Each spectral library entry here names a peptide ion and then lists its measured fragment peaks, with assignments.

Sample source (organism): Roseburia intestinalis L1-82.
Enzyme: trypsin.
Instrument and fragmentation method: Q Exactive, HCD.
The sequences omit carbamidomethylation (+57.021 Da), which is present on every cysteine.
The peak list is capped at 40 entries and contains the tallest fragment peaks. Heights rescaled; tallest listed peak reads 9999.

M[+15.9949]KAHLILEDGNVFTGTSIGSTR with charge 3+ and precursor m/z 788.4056
175.1188  1711 (y1), 186.0868  738, 186.1236  864, 201.1232  858 (internal SI), 204.1342  868, 221.1283  760 (internal FT-CO), 239.1135  1069, 240.1338  803, 243.1337  914 (internal LE), 244.1650  751
249.1239  789 (internal FT), 275.1706  945, 287.0982  1149 (internal DGN), 346.2076  732, 407.1551  898, 420.2189  2968 (y4), 533.3030  1496 (y5), 562.7936  753 (b10++), 597.3168  1924 (b5), 605.3079  1675
619.8131  2951 (b11++), 620.3315  2148 (y6), 669.3474  1629 (b12++), 676.3420  840, 703.3729  757 (y7-H2O), 710.4016  1656 (b6), 721.3826  2165 (y7), 747.3792  861, 778.4042  7319 (y8), 823.4867  1138 (b7)
861.4373  817 (y9-H2O), 873.4817  942, 879.4522  9433 (y9), 905.4508  993, 1008.5137  1457 (y10-H2O), 1026.5204  9999 (y10), 1036.5413  2073, 1125.5919  1445 (y11), 1174.6266  731 (b11-CH4SO), 1238.6202  1484 (b11)
Chance of being right: 0.99

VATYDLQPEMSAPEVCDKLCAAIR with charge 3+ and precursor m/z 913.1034
199.1075  1684 (internal PE-CO), 201.1232  1233 (internal DL-CO), 227.1024  5034 (internal PE), 229.1181  1116 (internal DL), 237.1231  2141 (internal TY-CO), 242.1496  1092 (internal LQ), 254.1496  1711 (b3-H2O), 265.1181  1194 (internal TY), 272.1602  2062 (b3), 279.0973  1313 (internal YD)
338.1342  1156, 357.1761  1014 (internal DLQ), 358.1427  1847 (internal PEM), 367.1609  1904, 380.1447  4331 (internal TYD), 445.1745  982 (internal PEMS), 451.1825  1216 (internal ATYD), 498.2013  1132, 503.2829  1049, 516.2124  1245 (internal PEMSA)
532.2401  1445 (b5-H2O), 550.2505  1144 (b5), 590.3085  1304 (y5), 645.3241  922 (b6-H2O), 703.3915  1063 (y6), 716.3576  3340 (y12++), 752.3754  923, 795.3923  1095 (y14++), 831.4860  2174 (y7), 860.9116  1564 (y15++)
973.9600  8598 (y17++), 1028.9835  1017 (y18-H2O++), 1029.4818  2580 (y18-NH3++), 1060.5475  1191, 1106.5441  2090 (y9), 1205.6119  1260 (y10), 1431.7078  9999 (y12), 1502.7474  1442 (y13), 1589.7769  1733 (y14), 1946.9113  1011 (y17)
Chance of being right: 0.98

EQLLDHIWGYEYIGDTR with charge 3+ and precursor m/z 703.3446
147.1127  417, 159.0915  1256 (imm. W), 173.1285  479, 175.1188  1368 (y1), 186.0871  549, 187.1440  415, 193.0970  977 (internal GY-CO), 201.1233  782, 207.1125  865, 212.1027  493
215.1389  540, 221.0920  644 (internal GY), 235.1075  829, 240.0976  1553 (b2-H2O), 241.0816  421 (b2-NH3), 249.1595  864, 253.0928  950 (internal DH), 258.1082  1153 (b2), 265.1180  541 (internal YE-CO), 276.1664  9999 (y2)
293.1131  648 (internal YE), 353.1815  773 (b3-H2O), 366.1769  1465 (internal LDH), 448.2148  3838 (y4), 451.2665  492, 479.2613  787 (internal LLDH), 561.2991  2622 (y5), 592.3465  454, 690.3613  430, 718.3503  1394 (b6-H2O)
724.3617  2846 (y6), 736.3611  597 (b6), 831.4355  1116 (b7-H2O), 849.4486  600 (b7), 853.4026  1507 (y7), 1073.4880  1387 (y9), 1074.5358  1326 (b9-H2O), 1237.5961  505 (b10-H2O), 1259.5684  1522 (y10), 1366.6375  646 (b11-H2O)
Chance of being right: 0.99